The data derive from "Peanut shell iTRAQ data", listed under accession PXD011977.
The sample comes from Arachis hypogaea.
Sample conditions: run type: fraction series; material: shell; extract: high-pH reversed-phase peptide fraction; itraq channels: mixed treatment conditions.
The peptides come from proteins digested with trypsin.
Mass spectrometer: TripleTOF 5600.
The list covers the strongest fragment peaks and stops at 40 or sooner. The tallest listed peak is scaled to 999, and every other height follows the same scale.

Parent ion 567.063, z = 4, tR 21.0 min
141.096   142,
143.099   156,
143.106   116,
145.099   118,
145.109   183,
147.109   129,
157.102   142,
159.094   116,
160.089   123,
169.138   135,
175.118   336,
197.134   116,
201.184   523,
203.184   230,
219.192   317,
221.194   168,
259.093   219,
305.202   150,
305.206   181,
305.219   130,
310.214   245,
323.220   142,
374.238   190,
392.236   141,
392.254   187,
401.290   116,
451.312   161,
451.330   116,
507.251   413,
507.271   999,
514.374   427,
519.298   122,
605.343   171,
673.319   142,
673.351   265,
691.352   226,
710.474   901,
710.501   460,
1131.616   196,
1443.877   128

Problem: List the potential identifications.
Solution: [iTRAQ8plex]-SDPSMEGK[iTRAQ8plex]DPVLIIR
Probability: 0.99

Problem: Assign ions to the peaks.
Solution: 175.118 is y1, 310.214 is int. PVL, 392.236 is b1, 401.290 is y3, 507.271 is b2, 514.374 is y4, 673.351 is b4-H2O, 691.352 is b4, 710.501 is y6, 1443.877 is y10